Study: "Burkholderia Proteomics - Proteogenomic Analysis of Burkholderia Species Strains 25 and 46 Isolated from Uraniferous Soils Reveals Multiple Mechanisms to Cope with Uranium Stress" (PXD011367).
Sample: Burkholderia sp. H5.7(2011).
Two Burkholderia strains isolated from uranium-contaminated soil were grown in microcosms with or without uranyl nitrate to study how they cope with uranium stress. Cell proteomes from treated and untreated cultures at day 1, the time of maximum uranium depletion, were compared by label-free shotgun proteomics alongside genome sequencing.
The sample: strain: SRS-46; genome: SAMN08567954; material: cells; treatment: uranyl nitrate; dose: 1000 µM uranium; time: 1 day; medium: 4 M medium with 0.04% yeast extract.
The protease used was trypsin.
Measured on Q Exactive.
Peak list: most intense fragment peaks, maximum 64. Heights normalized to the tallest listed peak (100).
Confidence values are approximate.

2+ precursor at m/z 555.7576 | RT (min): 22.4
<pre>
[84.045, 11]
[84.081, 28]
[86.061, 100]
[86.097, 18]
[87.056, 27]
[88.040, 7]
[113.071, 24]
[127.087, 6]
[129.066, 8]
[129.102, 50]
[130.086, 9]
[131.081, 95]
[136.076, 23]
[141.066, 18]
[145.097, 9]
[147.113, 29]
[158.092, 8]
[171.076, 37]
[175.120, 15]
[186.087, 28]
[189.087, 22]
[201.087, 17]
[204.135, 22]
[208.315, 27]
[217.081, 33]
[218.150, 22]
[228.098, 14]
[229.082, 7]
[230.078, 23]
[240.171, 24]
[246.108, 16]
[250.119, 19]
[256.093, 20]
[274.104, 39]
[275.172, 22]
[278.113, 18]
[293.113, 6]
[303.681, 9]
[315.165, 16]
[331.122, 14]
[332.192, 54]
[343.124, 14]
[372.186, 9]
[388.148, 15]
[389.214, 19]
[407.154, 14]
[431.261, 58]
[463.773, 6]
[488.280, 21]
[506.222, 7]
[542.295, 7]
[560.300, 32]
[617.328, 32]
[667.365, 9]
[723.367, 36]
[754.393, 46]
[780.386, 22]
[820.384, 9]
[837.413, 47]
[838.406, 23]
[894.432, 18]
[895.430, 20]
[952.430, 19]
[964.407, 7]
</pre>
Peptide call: (cam)-TDNYEVNAK, 80%; TD(cam)NYEVNAK, 5%
Observed mass: 1109.501 Da
Fragment matches, taking the likeliest candidate: [(84.045, "imm E-18"), (84.081, "imm K-17"), (87.056, "imm N"), (88.040, "imm D"), (129.102, "y1-18"), (130.086, "y1-17"), (131.081, "a1"), (136.076, "imm Y"), (147.113, "y1"), (218.150, "y2"), (246.108, "a2"), (256.093, "b2-18"), (274.104, "b2"), (315.165, "y3-17"), (332.192, "y3"), (388.148, "b3"), (407.154, "int(NYE)"), (431.261, "y4"), (506.222, "int(NYEV)"), (542.295, "y5-18"), (560.300, "y5"), (723.367, "y6"), (820.384, "y7-17"), (837.413, "y7"), (952.430, "y8"), (964.407, "b8")]